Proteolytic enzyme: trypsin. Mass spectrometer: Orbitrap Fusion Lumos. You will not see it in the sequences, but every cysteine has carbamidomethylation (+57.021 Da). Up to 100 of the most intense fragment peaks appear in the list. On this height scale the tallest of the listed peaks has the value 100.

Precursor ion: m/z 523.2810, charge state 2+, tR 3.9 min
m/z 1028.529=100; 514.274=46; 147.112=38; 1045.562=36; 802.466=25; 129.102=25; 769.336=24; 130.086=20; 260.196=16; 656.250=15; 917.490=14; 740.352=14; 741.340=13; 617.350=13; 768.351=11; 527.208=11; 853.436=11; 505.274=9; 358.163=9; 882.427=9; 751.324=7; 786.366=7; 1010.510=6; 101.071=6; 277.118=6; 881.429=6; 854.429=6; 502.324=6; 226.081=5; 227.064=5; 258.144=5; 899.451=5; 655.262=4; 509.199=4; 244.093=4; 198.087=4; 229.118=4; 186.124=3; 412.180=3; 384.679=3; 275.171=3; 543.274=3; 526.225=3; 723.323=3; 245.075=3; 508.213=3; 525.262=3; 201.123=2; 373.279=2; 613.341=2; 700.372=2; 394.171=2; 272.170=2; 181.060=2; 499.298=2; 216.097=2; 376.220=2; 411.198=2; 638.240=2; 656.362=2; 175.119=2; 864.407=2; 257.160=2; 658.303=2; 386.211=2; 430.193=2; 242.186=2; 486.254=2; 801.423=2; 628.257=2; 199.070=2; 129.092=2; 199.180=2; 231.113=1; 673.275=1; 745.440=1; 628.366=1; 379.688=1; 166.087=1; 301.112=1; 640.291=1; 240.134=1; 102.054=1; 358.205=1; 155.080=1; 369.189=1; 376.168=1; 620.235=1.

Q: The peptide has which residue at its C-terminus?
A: K = lysine.

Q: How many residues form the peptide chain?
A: Residues: 9.

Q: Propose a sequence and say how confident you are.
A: QDGKDEIIK
Certainty: 99%

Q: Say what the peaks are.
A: 101.071: a1 | 102.054: E immonium | 129.102: y1-H2O | 130.086: y1-NH3 | 147.112: y1 | 186.124: internal-GK | 216.097: a2 | 226.081: b2-H2O | 227.064: b2-NH3 | 242.186: y2-H2O | 244.093: b2 | 245.075: internal-DE | 260.196: y2 | 301.112: b3 | 358.163: internal-DEI | 373.279: y3 | 384.679: b7-H2O++ | 411.198: b4-H2O | 412.180: b4-NH3 | 430.193: internal-GKDE | 486.254: internal-KDEI | 502.324: y4 | 514.274: parent-H2O++ | 526.225: b5-H2O | 527.208: b5-NH3 | 617.350: y5 | 655.262: b6-H2O | 656.250: b6-NH3 | 673.275: b6 | 745.440: y6 | 768.351: b7-H2O | 769.336: b7-NH3 | 786.366: b7 | 802.466: y7 | 881.429: b8-H2O | 882.427: b8-NH3 | 899.451: b8 | 917.490: y8